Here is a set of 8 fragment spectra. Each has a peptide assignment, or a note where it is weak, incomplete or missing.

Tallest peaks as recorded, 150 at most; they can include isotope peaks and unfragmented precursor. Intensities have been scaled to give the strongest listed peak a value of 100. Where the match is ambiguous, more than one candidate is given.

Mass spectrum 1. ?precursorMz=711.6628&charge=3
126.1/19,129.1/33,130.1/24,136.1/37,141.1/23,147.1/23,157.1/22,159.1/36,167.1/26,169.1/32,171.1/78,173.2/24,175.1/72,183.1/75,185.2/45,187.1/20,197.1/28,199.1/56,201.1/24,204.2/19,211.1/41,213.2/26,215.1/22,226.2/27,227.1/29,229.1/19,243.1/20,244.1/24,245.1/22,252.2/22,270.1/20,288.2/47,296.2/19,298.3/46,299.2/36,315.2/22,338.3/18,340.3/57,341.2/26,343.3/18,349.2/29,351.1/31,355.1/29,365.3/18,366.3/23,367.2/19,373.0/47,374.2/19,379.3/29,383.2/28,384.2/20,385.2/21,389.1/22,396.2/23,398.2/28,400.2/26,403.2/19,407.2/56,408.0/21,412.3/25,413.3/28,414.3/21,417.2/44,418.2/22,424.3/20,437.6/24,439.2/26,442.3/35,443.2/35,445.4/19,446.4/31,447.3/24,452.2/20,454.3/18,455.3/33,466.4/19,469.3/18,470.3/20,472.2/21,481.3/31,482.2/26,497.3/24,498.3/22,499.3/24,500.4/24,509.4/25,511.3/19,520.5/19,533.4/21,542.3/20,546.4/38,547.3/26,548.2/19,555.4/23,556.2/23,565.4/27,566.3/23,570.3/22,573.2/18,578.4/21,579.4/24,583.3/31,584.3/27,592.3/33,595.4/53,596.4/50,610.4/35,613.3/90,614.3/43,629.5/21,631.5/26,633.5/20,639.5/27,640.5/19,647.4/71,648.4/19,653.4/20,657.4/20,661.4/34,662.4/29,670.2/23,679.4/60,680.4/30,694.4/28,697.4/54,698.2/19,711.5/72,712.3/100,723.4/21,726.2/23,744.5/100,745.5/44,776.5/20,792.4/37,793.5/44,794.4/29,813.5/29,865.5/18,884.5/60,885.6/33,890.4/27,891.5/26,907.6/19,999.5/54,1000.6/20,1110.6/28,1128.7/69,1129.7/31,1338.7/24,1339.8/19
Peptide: TPPSNLSPIEDAS(ph)PTEELR
Conf.: 99%
Formula: C87H142N23O37P
Calculated monoisotopic mass: 2131.9675 Da
Backbone bonds with an ion: 13 of 18
Precursor neutral mass: 2131.967 Da
Stretches of unproven order: T1-P2, P8-I9, E10-S13
Interpreted peaks: 175.1 = y1, 288.2 = y2, 417.2 = y3, 546.4 = y4, 647.4 = y5, 744.5 = y6, 199.1 = b2, 296.2 = b3, 383.2 = b4, 497.3 = b5, 610.4 = b6, 697.4 = b7, 454.3 = b9^2+, 157.1 = y1-H2O, 270.1 = y2-H2O, 400.2 = y3-NH3, 813.5 = y7-H3PO4, 884.5 = y8-H3PO4, 1338.7 = y12-H3PO4, 592.3 = b6-H2O, 171.1 = a2, 469.3 = a5, 679.4 = precursor-H3PO4^3+, 648.4 = y5 13C, 698.2 = b7 13C, 745.5 = y6 13C, 885.6 = y8-H3PO4 13C, 1339.8 = y12-H3PO4 13C

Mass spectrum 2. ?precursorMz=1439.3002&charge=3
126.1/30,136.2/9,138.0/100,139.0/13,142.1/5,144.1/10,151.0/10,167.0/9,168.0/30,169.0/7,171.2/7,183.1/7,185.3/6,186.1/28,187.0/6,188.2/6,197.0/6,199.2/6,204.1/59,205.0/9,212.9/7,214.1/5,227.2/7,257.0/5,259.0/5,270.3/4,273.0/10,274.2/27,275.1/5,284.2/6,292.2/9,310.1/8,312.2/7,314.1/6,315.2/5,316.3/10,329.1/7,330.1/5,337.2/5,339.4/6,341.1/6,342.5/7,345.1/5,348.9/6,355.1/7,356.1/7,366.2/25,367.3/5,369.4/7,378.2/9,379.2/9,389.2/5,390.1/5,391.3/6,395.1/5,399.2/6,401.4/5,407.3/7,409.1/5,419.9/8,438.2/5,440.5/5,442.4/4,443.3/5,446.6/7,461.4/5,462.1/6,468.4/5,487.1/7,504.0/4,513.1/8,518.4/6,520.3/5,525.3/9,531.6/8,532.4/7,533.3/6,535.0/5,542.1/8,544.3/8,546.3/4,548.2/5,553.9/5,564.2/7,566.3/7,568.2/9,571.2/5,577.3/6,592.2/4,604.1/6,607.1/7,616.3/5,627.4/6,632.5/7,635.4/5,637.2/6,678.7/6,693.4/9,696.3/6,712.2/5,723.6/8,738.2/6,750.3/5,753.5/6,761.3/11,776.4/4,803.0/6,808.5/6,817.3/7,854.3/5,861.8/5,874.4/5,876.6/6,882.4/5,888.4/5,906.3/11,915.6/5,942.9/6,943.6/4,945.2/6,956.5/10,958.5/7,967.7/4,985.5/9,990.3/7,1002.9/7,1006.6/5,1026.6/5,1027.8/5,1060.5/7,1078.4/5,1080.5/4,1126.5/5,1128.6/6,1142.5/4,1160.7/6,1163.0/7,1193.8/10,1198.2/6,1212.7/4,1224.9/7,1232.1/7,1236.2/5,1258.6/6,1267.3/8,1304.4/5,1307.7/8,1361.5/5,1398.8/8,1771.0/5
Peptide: unidentified
Precursor neutral mass: 4314.879 Da

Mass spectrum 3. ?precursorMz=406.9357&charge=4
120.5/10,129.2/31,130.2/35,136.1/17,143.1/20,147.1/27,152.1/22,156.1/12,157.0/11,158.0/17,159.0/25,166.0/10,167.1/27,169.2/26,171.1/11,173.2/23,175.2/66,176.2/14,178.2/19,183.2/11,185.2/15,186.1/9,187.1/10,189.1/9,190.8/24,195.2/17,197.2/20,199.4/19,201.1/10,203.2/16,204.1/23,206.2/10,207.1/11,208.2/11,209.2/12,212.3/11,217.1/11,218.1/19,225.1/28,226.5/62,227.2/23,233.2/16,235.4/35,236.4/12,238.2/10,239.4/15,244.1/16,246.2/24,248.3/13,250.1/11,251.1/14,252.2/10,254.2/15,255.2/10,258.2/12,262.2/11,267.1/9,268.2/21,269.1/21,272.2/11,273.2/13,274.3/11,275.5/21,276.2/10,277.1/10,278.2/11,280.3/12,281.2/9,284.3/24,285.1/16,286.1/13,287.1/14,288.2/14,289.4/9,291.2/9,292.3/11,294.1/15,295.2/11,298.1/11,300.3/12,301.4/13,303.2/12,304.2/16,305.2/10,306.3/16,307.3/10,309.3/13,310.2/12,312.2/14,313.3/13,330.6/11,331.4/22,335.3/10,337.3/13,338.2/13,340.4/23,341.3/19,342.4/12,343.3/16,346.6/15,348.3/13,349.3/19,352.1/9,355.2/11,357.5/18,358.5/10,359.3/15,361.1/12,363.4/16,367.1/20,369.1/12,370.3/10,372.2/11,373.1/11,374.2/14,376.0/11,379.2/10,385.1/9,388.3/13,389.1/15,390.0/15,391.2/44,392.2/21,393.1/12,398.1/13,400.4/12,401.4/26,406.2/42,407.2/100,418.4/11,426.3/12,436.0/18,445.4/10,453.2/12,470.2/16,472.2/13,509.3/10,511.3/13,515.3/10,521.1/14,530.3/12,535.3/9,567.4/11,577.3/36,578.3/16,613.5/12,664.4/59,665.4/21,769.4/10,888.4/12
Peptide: none found
Precursor neutral mass: 1623.714 Da

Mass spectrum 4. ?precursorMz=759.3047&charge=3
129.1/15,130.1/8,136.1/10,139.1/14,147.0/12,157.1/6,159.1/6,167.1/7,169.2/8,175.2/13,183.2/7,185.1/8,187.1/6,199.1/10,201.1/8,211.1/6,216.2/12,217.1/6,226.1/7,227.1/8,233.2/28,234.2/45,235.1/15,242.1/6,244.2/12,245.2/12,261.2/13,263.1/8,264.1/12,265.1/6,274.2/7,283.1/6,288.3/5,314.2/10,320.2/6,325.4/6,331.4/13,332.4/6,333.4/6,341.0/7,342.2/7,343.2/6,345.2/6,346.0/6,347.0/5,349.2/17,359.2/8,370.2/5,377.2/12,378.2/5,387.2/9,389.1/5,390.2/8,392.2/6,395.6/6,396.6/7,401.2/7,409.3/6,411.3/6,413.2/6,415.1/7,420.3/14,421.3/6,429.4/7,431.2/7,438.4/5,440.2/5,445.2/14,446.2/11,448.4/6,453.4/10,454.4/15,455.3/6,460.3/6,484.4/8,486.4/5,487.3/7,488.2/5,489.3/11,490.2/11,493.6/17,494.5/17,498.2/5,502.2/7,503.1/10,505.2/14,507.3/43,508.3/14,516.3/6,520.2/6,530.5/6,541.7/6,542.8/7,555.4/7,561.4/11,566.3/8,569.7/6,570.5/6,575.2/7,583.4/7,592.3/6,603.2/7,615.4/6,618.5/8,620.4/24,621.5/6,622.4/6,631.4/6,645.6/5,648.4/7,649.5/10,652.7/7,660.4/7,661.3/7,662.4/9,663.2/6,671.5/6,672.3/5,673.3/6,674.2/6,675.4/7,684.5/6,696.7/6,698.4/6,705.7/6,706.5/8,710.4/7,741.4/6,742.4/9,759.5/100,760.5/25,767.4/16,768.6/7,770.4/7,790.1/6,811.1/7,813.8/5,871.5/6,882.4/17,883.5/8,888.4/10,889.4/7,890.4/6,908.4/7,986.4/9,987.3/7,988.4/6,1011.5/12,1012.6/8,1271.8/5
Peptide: no confident match
Precursor neutral mass: 2274.892 Da

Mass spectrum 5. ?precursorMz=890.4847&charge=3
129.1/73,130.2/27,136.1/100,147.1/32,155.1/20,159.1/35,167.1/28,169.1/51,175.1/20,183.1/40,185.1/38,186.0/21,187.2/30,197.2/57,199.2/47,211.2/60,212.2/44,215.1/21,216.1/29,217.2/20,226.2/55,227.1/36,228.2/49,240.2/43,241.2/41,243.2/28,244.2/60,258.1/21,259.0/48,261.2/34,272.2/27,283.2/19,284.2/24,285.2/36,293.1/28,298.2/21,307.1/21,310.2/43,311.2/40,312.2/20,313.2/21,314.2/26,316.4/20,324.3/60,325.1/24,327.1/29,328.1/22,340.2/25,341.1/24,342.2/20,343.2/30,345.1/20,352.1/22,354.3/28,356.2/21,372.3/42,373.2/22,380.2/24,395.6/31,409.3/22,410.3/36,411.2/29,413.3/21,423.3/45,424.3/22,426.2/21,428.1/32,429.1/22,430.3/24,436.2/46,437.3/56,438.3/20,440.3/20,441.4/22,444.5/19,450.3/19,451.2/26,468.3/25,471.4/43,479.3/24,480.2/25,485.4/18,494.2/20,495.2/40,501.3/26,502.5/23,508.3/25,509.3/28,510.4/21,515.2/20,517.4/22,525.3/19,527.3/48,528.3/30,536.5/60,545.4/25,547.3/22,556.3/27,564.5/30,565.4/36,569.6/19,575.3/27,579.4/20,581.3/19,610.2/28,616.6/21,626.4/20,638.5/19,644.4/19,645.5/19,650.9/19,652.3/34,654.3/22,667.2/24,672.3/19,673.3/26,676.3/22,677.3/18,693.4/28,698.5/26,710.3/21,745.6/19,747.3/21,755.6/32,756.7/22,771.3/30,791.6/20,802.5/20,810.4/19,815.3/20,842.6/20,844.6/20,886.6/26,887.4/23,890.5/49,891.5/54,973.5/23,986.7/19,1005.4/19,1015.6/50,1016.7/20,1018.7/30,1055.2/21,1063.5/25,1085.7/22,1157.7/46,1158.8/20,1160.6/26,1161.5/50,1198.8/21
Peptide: VPLLLPNVSALES(ph)QIEMGNIVKPK
Conf.: 80%
Not ruled out: VPLLLPNVS(ph)ALESQIEMGNIVKPK, 20%
The peaks do not settle the modification site.
Precursor neutral mass: 2668.432 Da
Interpreted peaks, taking the likeliest candidate: 147.1 = y1, 244.2 = y2, 372.3 = y3, 471.4 = y4, 698.5 = y6, 755.6 = y7, 886.6 = y8, 1015.6 = y9, 197.2 = b2, 310.2 = b3, 423.3 = b4, 536.5 = b5, 129.1 = y1-H2O, 226.2 = y2-H2O, 354.3 = y3-H2O, 169.1 = a2, 986.7 = b18^2+ or b10-H2O, 1016.7 = y9 13C

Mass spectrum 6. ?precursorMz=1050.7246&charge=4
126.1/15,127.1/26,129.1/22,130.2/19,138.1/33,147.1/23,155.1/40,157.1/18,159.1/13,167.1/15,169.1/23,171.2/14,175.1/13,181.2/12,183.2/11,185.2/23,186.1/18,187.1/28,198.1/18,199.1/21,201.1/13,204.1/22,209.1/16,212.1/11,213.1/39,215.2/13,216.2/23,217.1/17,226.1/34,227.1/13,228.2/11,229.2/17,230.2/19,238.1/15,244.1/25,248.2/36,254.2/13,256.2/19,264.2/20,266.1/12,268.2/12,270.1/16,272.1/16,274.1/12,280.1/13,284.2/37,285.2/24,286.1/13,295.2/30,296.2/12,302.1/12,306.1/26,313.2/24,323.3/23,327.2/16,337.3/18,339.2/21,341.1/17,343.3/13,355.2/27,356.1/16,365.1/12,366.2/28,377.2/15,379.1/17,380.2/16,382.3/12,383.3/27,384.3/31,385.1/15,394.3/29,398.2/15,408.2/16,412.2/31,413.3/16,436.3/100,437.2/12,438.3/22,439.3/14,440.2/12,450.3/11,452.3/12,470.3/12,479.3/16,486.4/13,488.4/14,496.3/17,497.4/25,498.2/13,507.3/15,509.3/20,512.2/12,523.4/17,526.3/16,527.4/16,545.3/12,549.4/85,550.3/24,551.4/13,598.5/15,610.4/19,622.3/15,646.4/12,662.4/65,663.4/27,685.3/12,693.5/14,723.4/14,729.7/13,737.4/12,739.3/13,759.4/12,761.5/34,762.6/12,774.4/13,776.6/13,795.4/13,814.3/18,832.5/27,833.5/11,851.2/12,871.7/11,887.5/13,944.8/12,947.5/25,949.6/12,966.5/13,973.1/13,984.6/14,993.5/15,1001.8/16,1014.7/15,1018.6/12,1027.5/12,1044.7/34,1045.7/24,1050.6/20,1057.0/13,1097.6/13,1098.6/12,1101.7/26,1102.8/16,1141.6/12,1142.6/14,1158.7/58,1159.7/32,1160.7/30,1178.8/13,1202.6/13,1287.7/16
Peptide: none found
Precursor neutral mass: 4198.869 Da

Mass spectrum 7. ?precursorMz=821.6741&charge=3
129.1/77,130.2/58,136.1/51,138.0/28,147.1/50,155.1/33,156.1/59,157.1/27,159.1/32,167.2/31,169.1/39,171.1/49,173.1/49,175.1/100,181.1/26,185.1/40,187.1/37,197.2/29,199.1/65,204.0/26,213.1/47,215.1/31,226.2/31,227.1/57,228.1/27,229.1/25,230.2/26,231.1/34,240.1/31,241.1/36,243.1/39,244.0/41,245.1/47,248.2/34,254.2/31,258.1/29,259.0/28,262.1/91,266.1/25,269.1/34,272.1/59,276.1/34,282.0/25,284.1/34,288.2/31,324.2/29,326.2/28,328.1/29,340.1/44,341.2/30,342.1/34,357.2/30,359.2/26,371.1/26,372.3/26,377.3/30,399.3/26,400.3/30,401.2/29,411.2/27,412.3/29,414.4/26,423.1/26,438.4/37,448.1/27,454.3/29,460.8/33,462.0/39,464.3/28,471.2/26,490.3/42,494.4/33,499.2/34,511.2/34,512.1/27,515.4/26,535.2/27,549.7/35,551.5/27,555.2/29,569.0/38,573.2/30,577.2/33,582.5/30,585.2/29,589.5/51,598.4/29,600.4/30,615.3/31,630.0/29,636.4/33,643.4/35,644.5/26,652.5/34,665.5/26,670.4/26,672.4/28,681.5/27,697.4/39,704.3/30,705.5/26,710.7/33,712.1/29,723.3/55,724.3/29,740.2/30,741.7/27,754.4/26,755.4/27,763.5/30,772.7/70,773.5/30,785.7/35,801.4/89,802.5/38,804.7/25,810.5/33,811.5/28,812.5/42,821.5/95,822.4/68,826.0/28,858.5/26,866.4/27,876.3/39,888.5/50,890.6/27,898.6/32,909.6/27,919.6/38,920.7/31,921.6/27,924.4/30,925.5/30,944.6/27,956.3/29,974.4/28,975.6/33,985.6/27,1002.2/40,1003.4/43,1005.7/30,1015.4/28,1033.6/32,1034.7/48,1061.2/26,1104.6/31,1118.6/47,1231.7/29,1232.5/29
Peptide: KPDYSS(ph)SEEELDDSPDVLDSR
Conf.: 45%
Not ruled out: KPDYS(ph)SSEEELDDSPDVLDSR, 35%; KPDYSSS(ph)EEELDDSPDVLDSR, 20%
The peaks do not settle the modification site.
Precursor neutral mass: 2462.000 Da
Interpreted peaks, taking the likeliest candidate: 175.1 = y1, 262.1 = y2, 377.3 = y3, 490.3 = y4, 589.5 = y5, 704.3 = y6, 801.4 = y7, 888.5 = y8, 1003.4 = y9, 1231.7 = y11, 226.2 = b2, 171.1 = b3^2+, 423.1 = b7^2+, 974.4 = b8, 1232.5 = b10, 324.2 = b3-NH3, 573.2 = b5-H2O, 876.3 = b8-H3PO4, 136.1 = Y immonium, 802.5 = y7 13C

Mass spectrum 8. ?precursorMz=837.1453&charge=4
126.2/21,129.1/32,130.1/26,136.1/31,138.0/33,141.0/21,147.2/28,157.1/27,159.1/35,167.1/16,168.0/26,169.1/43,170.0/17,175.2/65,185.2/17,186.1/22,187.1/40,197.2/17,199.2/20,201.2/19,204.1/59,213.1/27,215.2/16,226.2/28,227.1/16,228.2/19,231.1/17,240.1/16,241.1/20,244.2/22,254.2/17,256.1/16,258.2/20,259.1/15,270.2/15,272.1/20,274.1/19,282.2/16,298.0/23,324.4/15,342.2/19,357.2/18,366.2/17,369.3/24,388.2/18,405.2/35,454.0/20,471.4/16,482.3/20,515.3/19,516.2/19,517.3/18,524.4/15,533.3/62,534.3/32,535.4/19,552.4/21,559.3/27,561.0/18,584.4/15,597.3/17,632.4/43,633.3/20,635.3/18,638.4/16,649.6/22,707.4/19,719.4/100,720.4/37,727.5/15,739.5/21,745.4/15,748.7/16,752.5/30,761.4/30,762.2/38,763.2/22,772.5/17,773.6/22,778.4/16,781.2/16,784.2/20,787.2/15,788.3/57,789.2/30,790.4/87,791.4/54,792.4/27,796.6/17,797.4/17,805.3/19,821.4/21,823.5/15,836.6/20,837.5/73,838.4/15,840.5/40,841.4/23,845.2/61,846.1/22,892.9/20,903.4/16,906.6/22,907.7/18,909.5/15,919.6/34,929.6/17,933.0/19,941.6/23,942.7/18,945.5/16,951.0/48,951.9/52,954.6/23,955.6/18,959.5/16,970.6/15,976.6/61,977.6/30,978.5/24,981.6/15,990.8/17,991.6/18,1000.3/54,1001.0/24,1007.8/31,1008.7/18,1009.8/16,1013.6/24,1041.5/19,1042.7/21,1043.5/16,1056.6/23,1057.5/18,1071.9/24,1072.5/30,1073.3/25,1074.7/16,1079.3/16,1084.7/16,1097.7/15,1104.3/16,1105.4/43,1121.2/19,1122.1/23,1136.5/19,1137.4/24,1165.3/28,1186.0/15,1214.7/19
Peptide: SDSLRPALNSPVERPS(ph)PDLEEGEASVQTER
Conf.: 70%
Not ruled out: SDSLRPALNS(ph)PVERPSPDLEEGEASVQTER, 30%
The peaks do not settle the modification site.
Precursor neutral mass: 3344.552 Da
Interpreted peaks, taking the likeliest candidate: 175.2 = y1, 405.2 = y3, 533.3 = y4, 632.4 = y5, 719.4 = y6, 790.4 = y7, 919.6 = y8, 976.6 = y9, 1105.4 = y10, 559.3 = b5, 727.5 = b7, 840.5 = b8, 954.6 = b9, 1041.5 = b10, 762.2 = b14^2+, 1000.3 = b18^2+, 1056.6 = b19^2+, 1121.2 = b20^2+, 388.2 = y3-NH3, 515.3 = y4-H2O, 638.4 = b6-H2O, 845.2 = b16-H3PO4^2+, 951.0 = b18-H3PO4^2+, 1007.8 = b19-H3PO4^2+, 1165.3 = b22-H3PO4^2+, 633.3 = y5 13C, 720.4 = y6 13C, 791.4 = y7 13C, 841.4 = b8 13C, 977.6 = y9 13C

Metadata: Organism(s): Mus musculus. These spectra were measured on Orbitrap Fusion Lumos. Fragment tolerance: 0.5 m/z.